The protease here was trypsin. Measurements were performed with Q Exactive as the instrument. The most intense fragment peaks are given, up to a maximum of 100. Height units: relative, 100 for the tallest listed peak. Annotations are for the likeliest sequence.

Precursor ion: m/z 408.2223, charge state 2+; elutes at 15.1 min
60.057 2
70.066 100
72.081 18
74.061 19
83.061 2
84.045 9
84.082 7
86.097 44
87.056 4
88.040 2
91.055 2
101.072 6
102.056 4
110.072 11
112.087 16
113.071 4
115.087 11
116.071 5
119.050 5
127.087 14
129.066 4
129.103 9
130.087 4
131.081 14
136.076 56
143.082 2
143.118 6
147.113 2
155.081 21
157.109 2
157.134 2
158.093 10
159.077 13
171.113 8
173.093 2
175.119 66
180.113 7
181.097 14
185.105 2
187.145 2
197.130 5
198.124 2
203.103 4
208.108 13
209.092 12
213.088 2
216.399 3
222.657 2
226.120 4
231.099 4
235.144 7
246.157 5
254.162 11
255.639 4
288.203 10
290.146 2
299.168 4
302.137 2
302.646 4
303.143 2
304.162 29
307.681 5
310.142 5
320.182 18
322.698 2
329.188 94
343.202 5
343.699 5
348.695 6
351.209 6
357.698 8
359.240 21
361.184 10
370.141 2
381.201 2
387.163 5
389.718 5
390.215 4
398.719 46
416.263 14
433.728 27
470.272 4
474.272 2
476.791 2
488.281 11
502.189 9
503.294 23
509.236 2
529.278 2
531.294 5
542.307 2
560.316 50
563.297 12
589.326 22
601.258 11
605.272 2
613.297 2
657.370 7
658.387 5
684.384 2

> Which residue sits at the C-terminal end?
Arginine [R].

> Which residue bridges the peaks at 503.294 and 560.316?
Gap 57.022: glycine (G), residue mass 57.021.

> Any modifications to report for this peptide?
Negative.

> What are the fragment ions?
175.119	y1
246.157	y2
359.240	y3
416.263	y4
503.294	y5
560.316	y6
657.370	y7
329.188	y7^2
357.698	y8^2
159.077	b2
157.109	y1-H2O
158.093	y1-NH3
542.307	y6-H2O
320.182	y7-H2O^2
348.695	y8-H2O^2
74.061	a1
131.081	a2
127.087	GP-CO internal
143.118	GL-CO internal
155.081	GP internal
171.113	GL internal
70.066	imm. P
86.097	imm. L/I
112.087	imm. R-NH3

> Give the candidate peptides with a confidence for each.
1. TGPGSGLAR	0.99

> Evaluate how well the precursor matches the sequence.
The m/z calculates to 408.2221, so the error is +0.4 ppm.